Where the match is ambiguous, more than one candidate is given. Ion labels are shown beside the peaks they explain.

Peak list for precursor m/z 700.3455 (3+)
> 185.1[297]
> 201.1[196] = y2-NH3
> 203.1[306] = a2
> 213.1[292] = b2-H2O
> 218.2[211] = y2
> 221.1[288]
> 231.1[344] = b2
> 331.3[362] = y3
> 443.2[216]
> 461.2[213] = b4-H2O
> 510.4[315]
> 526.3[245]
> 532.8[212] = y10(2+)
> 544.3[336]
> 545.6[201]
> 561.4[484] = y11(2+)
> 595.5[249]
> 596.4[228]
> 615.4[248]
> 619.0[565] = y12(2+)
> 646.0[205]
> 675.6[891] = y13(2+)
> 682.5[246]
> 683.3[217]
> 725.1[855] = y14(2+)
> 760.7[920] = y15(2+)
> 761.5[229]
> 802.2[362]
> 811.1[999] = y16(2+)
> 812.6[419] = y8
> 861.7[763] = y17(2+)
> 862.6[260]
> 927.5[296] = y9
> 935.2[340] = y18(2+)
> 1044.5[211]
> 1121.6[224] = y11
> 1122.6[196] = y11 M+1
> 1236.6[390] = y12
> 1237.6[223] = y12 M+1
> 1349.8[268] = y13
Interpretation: ETFTTAVIDGHDGMGHVIAK
P(correct): 99%
Formula: C91H143N25O30S
Error: -0.3 ppm
Cleavages seen: 13 of 19
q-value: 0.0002
Measured neutral mass: 2098.015 Da
Residues the ladder does not order: E1-T2, G13-V17, A19-K20

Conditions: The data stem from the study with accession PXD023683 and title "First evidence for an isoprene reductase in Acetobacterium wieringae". Conditions of this sample: organism: enrichment culture (Acetobacterium wieringae and Comamonas sp.); material: cells; medium: H2/bicarbonate minimal medium; treatment: no isoprene; time: 10 days. enzyme=trypsin. Peptides were fragmented with HCD and the spectra were recorded on Orbitrap Fusion Lumos. Low-resolution MS/MS; allow 0.5 m/z on fragment masses.